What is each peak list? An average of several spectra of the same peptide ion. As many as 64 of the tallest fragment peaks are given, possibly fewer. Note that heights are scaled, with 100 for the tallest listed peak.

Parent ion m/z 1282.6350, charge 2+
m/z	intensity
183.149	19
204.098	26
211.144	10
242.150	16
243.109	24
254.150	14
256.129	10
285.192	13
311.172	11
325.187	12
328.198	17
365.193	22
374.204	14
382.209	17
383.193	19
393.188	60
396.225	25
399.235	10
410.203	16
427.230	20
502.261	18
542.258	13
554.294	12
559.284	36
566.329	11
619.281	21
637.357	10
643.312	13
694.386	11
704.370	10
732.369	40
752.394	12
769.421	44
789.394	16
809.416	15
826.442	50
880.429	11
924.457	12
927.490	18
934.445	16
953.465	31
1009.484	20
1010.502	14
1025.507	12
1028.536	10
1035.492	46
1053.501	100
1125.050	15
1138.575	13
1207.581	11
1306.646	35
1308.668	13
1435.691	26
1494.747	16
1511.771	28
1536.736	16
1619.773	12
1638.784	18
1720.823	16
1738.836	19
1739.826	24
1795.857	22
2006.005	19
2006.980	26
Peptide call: TPGHPEIGYTPGVETTTGPLGQGLAN (confident)
PTMs: none; Calculated mass: 2563.2554 Da; Matched intensity: 78%; Bond coverage: 17 of 25; Source protein: Transketolase 2 (tktB, P33570); Location: 96-121; Residues the ladder does not order: T1-G3, P5-E6, Y9-T10, P11-G12, P19-L20, G23-L24, A25-N26
Ion assignments:
183.149	19	int. PL-28
204.098	26	y2
211.144	10	int. PL
242.150	16	int. GLA
243.109	24	int. GQG
254.150	14	int. PGV
256.129	10	b3
285.192	13	?
311.172	11	?
325.187	12	int. GPLG
328.198	17	?
365.193	22	a4
374.204	14	y4
382.209	17	?
383.193	19	int. PGVE
393.188	60	b4
396.225	25	int. PLGQ
399.235	10	?
410.203	16	?
427.230	20	?
502.261	18	y5
542.258	13	y6-17
554.294	12	?
559.284	36	y6
566.329	11	int. PLGQGL
619.281	21	b6
637.357	10	?
643.312	13	?
694.386	11	?
704.370	10	a7
732.369	40	b7
752.394	12	y8-17
769.421	44	y8
789.394	16	b8
809.416	15	y9-17
826.442	50	y9
880.429	11	?
924.457	12	?
927.490	18	y10
934.445	16	b9-18
953.465	31	?
1009.484	20	?
1010.502	14	?
1025.507	12	a10
1028.536	10	y11
1035.492	46	b10-18
1053.501	100	b10
1125.050	15	?
1138.575	13	?
1207.581	11	b12
1306.646	35	b13
1308.668	13	?
1435.691	26	b14
1494.747	16	y16-17
1511.771	28	y16
1536.736	16	b15
1619.773	12	b16-18
1638.784	18	?
1720.823	16	b17-18
1738.836	19	b17
1739.826	24	b17 M+1
1795.857	22	b18
2006.005	19	b20
2006.980	26	b20 M+1

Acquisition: Species: Escherichia coli. The data were collected using HCD fragmentation.